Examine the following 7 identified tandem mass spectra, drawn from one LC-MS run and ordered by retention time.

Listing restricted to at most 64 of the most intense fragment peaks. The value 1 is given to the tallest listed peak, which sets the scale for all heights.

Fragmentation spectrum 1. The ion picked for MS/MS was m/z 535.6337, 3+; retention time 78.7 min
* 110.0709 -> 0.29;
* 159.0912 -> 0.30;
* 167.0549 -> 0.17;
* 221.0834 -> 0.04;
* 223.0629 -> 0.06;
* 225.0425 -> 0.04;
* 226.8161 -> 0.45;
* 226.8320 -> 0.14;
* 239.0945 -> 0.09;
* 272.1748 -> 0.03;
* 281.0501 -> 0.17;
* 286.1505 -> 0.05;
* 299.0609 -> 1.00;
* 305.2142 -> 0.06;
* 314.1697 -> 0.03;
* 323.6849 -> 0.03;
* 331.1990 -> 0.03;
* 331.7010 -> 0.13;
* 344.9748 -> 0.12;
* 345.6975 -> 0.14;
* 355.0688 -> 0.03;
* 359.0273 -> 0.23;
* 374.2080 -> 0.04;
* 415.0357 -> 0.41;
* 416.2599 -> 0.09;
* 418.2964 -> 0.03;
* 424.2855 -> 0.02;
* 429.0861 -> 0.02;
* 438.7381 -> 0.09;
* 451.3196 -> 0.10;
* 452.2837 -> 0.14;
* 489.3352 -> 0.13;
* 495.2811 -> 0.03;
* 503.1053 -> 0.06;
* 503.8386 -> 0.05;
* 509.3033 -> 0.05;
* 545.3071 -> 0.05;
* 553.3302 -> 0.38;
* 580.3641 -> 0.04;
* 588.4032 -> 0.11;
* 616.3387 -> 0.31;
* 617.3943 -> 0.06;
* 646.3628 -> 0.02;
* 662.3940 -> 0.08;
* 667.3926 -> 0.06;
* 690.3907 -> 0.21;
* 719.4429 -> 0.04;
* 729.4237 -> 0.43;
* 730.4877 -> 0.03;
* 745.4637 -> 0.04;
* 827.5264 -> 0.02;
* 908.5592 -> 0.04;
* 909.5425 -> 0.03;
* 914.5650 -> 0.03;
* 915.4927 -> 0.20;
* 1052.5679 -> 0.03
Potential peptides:
- (tmtpro)-FTHWLAEIQR: 0.99
Monoisotopic mass: 1603.8796 Da
Bonds covered: 7 of 9
Residues whose order the peaks leave open: I8-R10
Identified fragments: 110.0709 = imm(H), 159.0912 = imm(W), 286.1505 = y2-17, 305.2142 = whole tag, 314.1697 = int. LAE, 345.6975 = b3(2+), 416.2599 = y3, 424.2855 = a1, 438.7381 = b4(2+), 452.2837 = b1, 495.2811 = b5(2+), 545.3071 = y4, 553.3302 = b2, 616.3387 = y5, 662.3940 = a3, 690.3907 = b3, 729.4237 = y6, 915.4927 = y7, 1052.5679 = y8

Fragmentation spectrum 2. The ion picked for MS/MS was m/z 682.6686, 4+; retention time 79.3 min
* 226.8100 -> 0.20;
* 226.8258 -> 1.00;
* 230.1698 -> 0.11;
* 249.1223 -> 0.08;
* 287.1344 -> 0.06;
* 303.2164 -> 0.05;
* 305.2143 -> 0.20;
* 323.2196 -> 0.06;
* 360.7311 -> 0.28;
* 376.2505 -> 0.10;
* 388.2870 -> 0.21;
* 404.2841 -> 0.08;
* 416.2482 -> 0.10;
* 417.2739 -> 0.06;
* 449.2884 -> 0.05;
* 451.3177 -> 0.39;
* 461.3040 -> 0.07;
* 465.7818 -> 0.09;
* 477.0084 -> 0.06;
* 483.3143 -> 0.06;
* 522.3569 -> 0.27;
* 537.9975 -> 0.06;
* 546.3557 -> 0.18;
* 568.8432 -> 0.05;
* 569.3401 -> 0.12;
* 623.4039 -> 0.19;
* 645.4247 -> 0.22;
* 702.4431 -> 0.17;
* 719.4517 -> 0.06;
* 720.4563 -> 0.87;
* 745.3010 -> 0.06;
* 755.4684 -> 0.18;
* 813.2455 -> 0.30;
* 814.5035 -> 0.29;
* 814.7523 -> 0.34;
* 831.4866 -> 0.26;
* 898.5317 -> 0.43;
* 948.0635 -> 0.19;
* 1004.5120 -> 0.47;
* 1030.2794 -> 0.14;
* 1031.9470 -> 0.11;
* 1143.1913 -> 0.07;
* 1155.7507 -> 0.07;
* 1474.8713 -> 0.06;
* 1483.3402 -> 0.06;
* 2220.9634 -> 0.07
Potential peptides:
- (tmtpro)-ALGVGEVK(tmtpro)FTGQVLPTAK(tmtpro): 0.99
Monoisotopic mass: 2726.6516 Da
Bonds covered: 12 of 17
Residues whose order the peaks leave open: L2-G3, V7-F9, T10-Q12
Identified fragments: 249.1223 = int. FT, 287.1344 = int. TGQ, 305.2143 = whole tag, 360.7311 = y4(2+), 376.2505 = b1, 417.2739 = y5(2+), 451.3177 = y1, 522.3569 = y2, 546.3557 = b3, 623.4039 = y3, 645.4247 = b4, 702.4431 = b5, 720.4563 = y4, 755.4684 = b9(2+), 831.4866 = b6, 898.5317 = b12(2+), 948.0635 = b13(2+)

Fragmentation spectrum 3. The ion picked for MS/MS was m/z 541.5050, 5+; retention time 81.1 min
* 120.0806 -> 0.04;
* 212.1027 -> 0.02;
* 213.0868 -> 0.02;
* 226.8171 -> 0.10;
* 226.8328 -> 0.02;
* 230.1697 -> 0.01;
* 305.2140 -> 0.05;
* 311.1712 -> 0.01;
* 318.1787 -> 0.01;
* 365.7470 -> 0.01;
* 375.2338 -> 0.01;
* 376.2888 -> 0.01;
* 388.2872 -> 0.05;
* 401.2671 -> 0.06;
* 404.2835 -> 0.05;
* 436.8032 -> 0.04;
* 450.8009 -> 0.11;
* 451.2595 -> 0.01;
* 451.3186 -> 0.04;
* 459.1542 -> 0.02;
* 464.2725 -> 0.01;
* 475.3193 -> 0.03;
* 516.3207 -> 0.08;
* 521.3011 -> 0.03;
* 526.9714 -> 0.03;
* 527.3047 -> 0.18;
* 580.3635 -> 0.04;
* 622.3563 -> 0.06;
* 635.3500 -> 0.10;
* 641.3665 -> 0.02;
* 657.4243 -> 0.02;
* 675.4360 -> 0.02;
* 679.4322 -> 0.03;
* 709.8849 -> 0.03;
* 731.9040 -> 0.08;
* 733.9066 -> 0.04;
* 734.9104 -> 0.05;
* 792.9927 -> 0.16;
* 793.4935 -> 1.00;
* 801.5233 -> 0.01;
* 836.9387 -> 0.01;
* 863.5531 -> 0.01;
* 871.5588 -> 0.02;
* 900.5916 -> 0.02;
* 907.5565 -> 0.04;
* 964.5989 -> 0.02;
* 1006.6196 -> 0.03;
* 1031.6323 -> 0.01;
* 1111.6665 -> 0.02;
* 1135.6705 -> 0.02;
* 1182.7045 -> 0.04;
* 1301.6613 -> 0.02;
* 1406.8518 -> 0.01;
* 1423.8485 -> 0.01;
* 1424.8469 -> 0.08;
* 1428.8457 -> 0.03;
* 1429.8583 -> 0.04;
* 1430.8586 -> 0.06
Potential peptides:
- (tmtpro)-RGVLAVMPDMDK(tmtpro)FPYTVR: 0.90
Monoisotopic mass: 2702.4897 Da
Bonds covered: 8 of 17
Residues whose order the peaks leave open: R1-L4, P8-D9, M10-K12, P14-Y15, T16-R18
Identified fragments: 120.0806 = imm(F), 305.2140 = whole tag, 318.1787 = y5(2+), 365.7470 = b4(2+), 375.2338 = y3, 401.2671 = b5(2+), 450.8009 = b6(2+), 516.3207 = b7(2+), 622.3563 = b9(2+), 635.3500 = y5, 641.3665 = b12(3+), 801.5233 = b5, 836.9387 = y11(2+), 900.5916 = b6, 1031.6323 = b7, 1111.6665 = b8-17

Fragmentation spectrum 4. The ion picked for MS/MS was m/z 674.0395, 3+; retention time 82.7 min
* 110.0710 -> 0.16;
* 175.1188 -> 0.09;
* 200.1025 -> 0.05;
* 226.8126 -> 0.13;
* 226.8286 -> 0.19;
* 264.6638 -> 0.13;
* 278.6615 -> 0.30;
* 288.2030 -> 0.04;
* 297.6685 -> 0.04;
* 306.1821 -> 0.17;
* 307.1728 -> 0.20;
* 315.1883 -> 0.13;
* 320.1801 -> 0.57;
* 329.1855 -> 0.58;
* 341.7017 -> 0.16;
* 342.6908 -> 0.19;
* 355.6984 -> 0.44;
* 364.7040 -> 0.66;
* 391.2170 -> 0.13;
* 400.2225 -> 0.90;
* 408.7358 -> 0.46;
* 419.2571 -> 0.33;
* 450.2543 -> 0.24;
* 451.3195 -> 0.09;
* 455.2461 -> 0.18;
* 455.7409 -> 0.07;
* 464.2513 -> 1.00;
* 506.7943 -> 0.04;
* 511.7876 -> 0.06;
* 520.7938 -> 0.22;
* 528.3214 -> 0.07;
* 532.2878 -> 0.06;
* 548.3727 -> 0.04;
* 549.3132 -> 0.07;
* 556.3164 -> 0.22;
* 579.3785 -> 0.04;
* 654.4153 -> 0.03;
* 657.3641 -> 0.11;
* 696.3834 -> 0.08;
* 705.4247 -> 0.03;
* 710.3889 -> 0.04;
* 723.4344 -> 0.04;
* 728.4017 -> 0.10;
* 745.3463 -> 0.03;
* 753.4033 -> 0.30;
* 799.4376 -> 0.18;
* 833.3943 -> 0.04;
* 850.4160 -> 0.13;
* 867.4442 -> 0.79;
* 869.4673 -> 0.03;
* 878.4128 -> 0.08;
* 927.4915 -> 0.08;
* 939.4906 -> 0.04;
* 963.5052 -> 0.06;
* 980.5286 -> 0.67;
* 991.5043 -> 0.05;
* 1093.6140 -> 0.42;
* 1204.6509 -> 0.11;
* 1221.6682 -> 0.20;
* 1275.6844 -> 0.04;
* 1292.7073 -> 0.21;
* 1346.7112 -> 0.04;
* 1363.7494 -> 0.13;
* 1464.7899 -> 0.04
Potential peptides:
- (tmtpro)-NHTAAQLINGFNFLR: 0.99
Monoisotopic mass: 2019.0975 Da
Bonds covered: 13 of 14
Residues whose order the peaks leave open: N12-F13
Identified fragments: 110.0710 = imm(H), 175.1188 = y1, 200.1025 = int. AQ, 278.6615 = b2(2+), 288.2030 = y2, 320.1801 = b3-18(2+), 329.1855 = b3(2+), 355.6984 = b4-18(2+), 364.7040 = b4(2+), 391.2170 = b5-18(2+), 400.2225 = b5(2+), 419.2571 = b1, 455.2461 = b6-18(2+), 455.7409 = b6-17(2+), 464.2513 = b6(2+), 511.7876 = b7-18(2+), 520.7938 = b7(2+), 528.3214 = a2, 532.2878 = y4-17, 549.3132 = y4, 556.3164 = b2, 657.3641 = b3, 696.3834 = y5, 710.3889 = b4-18, 728.4017 = b4, 753.4033 = y6, 799.4376 = b5, 850.4160 = y7-17, 867.4442 = y7, 927.4915 = b6, 963.5052 = y8-17, 980.5286 = y8, 1093.6140 = y9, 1204.6509 = y10-17, 1221.6682 = y10, 1275.6844 = y11-17, 1292.7073 = y11, 1346.7112 = y12-17, 1363.7494 = y12, 1464.7899 = y13

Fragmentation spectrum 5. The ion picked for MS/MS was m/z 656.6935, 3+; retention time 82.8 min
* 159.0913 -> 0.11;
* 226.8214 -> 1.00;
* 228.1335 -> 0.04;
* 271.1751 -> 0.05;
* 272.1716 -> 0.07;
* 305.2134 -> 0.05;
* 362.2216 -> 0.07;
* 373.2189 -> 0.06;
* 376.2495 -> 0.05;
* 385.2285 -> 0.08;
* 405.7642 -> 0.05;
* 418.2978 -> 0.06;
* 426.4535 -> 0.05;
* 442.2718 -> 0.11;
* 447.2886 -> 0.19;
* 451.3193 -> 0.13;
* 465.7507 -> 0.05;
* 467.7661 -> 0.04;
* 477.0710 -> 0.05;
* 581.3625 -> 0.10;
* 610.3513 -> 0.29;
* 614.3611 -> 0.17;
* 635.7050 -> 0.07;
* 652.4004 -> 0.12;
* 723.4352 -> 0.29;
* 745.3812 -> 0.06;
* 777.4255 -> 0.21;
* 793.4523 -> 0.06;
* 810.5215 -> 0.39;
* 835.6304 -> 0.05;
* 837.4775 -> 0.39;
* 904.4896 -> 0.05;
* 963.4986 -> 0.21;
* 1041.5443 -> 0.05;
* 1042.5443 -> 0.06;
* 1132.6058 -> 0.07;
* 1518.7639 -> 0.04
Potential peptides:
- (tmtpro)-AAYLNPAWYGAITPR: 0.99
Monoisotopic mass: 1967.0590 Da
Bonds covered: 10 of 14
Residues whose order the peaks leave open: P6-A7, G10-I12, P14-R15
Identified fragments: 159.0913 = imm(W), 228.1335 = int. LN, 272.1716 = y2, 305.2134 = whole tag, 373.2189 = y3, 376.2495 = b1, 447.2886 = b2, 610.3513 = b3, 614.3611 = y6, 723.4352 = b4, 777.4255 = y7, 837.4775 = b5, 963.4986 = y8

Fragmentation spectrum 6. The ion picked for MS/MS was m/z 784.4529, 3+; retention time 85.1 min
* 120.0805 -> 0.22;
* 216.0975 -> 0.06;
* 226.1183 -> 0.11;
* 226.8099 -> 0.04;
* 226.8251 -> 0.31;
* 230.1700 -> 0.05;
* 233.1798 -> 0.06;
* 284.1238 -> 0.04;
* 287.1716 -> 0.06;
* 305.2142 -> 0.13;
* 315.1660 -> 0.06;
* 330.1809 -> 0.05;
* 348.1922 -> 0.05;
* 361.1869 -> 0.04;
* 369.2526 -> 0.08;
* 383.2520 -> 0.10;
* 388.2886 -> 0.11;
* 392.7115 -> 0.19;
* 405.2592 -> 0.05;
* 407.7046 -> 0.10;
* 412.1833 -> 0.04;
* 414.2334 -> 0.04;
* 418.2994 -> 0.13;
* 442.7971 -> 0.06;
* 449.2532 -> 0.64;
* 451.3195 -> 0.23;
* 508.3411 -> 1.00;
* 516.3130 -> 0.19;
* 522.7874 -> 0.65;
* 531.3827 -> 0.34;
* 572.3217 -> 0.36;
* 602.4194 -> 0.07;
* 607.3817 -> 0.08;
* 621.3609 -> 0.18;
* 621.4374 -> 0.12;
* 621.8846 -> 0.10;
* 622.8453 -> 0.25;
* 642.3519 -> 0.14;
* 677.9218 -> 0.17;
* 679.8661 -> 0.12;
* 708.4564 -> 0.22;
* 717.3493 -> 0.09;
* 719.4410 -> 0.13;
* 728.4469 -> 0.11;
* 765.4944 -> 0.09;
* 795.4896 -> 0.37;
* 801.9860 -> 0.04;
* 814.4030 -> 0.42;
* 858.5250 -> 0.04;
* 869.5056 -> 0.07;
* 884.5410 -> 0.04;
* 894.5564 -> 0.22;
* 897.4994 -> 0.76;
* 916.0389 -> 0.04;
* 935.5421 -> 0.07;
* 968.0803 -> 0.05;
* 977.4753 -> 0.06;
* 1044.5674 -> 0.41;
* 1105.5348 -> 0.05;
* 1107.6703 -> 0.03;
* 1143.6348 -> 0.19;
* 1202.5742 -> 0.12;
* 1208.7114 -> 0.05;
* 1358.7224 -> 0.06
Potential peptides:
- (tmtpro)-TTNYIFVTGGVVSSLGK(tmtpro): 0.99
Monoisotopic mass: 2350.3393 Da
Bonds covered: 10 of 16
Residues whose order the peaks leave open: T1-I5, S14-L15
Identified fragments: 120.0805 = imm(F), 216.0975 = int. TGG, 305.2142 = whole tag, 315.1660 = int. VTGG, 330.1809 = int. FVT-18, 348.1922 = int. FVT, 451.3195 = y1, 508.3411 = y2, 708.4564 = y4, 795.4896 = y5, 869.5056 = a5, 894.5564 = y6, 897.4994 = b5, 1044.5674 = b6, 1107.6703 = y9, 1143.6348 = b7, 1208.7114 = y10, 1358.7224 = b10

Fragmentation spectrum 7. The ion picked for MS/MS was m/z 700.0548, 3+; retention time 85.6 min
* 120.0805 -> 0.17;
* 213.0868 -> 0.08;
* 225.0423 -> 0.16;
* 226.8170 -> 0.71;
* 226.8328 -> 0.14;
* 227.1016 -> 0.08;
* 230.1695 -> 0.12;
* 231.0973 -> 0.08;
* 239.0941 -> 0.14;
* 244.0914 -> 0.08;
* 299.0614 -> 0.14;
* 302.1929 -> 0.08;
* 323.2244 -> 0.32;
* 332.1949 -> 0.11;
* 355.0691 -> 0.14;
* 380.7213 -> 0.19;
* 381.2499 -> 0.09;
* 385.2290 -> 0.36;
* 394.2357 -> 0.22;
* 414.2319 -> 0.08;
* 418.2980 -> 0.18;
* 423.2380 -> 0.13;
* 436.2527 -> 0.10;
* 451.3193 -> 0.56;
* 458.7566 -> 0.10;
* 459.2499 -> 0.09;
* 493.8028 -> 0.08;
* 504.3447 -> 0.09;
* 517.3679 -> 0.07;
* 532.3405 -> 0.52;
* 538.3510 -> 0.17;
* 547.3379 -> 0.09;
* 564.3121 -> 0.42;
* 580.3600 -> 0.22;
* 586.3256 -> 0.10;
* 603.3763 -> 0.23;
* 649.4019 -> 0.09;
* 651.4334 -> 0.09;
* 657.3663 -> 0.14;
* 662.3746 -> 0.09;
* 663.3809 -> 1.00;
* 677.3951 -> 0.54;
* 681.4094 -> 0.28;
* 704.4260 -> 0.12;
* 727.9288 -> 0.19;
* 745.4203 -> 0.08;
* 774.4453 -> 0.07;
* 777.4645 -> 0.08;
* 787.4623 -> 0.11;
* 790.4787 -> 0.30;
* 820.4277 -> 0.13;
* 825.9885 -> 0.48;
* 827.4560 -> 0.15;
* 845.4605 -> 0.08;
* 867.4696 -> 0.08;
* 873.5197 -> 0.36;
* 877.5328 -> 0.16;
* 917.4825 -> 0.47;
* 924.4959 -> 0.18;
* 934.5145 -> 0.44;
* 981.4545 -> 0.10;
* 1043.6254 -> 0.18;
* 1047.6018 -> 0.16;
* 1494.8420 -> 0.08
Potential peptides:
- (tmtpro)-NLMPLLGMGGETEK(tmtpro): 0.98
Monoisotopic mass: 2097.1459 Da
Bonds covered: 9 of 13
Residues whose order the peaks leave open: N1-L2, P4-L5, L6-G7, G10-E11
Identified fragments: 244.0914 = int. GGE, 381.2499 = int. PLLG, 451.3193 = y1, 504.3447 = a2, 532.3405 = b2, 580.3600 = y2, 663.3809 = b3, 681.4094 = y3, 867.4696 = y5, 873.5197 = b5, 924.4959 = y6, 1043.6254 = b7
Likely also present: (tmtpro)-MQIIFQDPYASLNPR (3+), giving 564.3121 = b2, 586.3256 = y5, 657.3663 = y6, 677.3951 = b3, 790.4787 = b4, 820.4277 = y7, 917.4825 = y8

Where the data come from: Proteins were proteolysed with trypsin. Tandem mass spectra were obtained on Orbitrap Fusion Lumos.